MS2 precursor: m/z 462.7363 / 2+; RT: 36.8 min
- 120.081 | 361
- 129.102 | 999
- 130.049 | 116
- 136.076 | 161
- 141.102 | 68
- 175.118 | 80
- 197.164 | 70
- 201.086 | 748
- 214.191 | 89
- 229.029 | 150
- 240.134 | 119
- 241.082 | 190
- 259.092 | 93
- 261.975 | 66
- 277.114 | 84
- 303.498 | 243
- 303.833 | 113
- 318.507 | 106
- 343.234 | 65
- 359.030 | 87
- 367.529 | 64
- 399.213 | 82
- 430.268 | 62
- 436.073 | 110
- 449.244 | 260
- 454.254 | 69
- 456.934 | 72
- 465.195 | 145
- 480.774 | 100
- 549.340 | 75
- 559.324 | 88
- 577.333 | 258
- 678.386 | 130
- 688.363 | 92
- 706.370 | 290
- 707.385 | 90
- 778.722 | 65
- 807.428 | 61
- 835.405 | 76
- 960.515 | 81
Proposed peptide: KITSFEEA
Estimated probability: 99%
Competing matches: none found
Chemical formula: C41H65N9O15 | Matched intensity: 40% | Backbone bonds with an ion: 5 of 7 | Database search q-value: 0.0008 | Precursor neutral mass: 923.458 Da | Order taken from the database: K1-T3
Peak labels:
- 120.081 | 361 "immonium F"
- 129.102 | 999 "none"
- 130.049 | 116 "none"
- 136.076 | 161 "none"
- 141.102 | 68 "none"
- 175.118 | 80 "none"
- 197.164 | 70 "none"
- 201.086 | 748 "y2-H2O"
- 214.191 | 89 "a2"
- 229.029 | 150 "none"
- 240.134 | 119 "none"
- 241.082 | 190 "none"
- 259.092 | 93 "none"
- 261.975 | 66 "none"
- 277.114 | 84 "none"
- 303.498 | 243 "none"
- 303.833 | 113 "none"
- 318.507 | 106 "none"
- 343.234 | 65 "b3"
- 359.030 | 87 "none"
- 367.529 | 64 "none"
- 399.213 | 82 "none"
- 430.268 | 62 "b4"
- 436.073 | 110 "none"
- 449.244 | 260 "none"
- 454.254 | 69 "none"
- 456.934 | 72 "none"
- 465.195 | 145 "TSFE internal"
- 480.774 | 100 "none"
- 549.340 | 75 "a5"
- 559.324 | 88 "b5-H2O"
- 577.333 | 258 "b5"
- 678.386 | 130 "a6"
- 688.363 | 92 "b6-H2O"
- 706.370 | 290 "b6"
- 707.385 | 90 "none"
- 778.722 | 65 "none"
- 807.428 | 61 "a7"
- 835.405 | 76 "b7"
- 960.515 | 81 "none"

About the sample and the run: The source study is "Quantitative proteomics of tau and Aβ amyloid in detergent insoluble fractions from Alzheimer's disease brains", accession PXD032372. Sample organism: Homo sapiens. The sample: material: frontal cortex; clinical group: Alzheimer's disease. The digesting enzyme was Lys-N. The fragmentation method was HCD, and the measurements were made on Orbitrap Eclipse.